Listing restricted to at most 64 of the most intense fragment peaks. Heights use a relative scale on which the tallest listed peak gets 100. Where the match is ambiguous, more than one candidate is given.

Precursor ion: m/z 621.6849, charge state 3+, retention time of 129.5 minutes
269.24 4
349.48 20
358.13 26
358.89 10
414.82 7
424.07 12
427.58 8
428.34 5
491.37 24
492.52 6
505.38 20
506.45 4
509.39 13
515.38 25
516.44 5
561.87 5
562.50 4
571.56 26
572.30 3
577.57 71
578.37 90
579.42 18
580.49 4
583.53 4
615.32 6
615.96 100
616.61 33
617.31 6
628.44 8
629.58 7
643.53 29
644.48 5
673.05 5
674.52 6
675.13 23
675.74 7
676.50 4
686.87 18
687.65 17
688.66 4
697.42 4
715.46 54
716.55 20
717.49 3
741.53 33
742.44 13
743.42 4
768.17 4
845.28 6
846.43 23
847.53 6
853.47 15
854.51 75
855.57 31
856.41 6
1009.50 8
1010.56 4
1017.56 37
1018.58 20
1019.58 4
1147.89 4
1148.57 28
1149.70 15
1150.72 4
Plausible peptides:
1. (+229.16)-VADLLLYMHSK(+229.16)D (0.99)
Modified residues: a TMT 6/10/11-plex tag on the N-terminus and a TMT 6/10/11-plex tag on K11 | Calculated mass: 1862.0378 Da | Cleavages seen: 10 of 11 | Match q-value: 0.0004 | Protein match: Glyceraldehyde-3-phosphate dehydrogenase (GAPDHS, A0A671WFH9) | Observed mass: 1862.033 Da | Residues the ladder does not order: A2-D3
Assignments: precursor-H2O+++ = 615.96; y3 = 578.37; b6 = 854.51; b11+++ = 577.57; y4 = 715.46; b7 = 1017.56; b5 = 741.53; b6 isotope = 855.57; b9++ = 643.53; b8 = 1148.57; b3 = 515.38; y2 = 491.37; y9++ = 675.13; y5 = 846.43; y6++ = 505.38; y4 isotope = 716.55; b7 isotope = 1018.58; b10++ = 686.87; y3 isotope = 579.42; b8 isotope = 1149.70; b7++ = 509.39; b5 isotope = 742.44; y6 = 1009.50; b4 = 628.44; y5 isotope = 847.53; y2 isotope = 492.52; y7++ = 561.87; b3 isotope = 516.44; y6 isotope = 1010.56; y11++ = 768.17; y4-H2O = 697.42

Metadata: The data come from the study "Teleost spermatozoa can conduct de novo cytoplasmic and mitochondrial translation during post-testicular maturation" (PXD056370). Origin (species): Sparus aurata. Peptides were produced with trypsin as the protease. Note that fragmentation was by CID. MS2 resolution: low (0.5 m/z tolerance).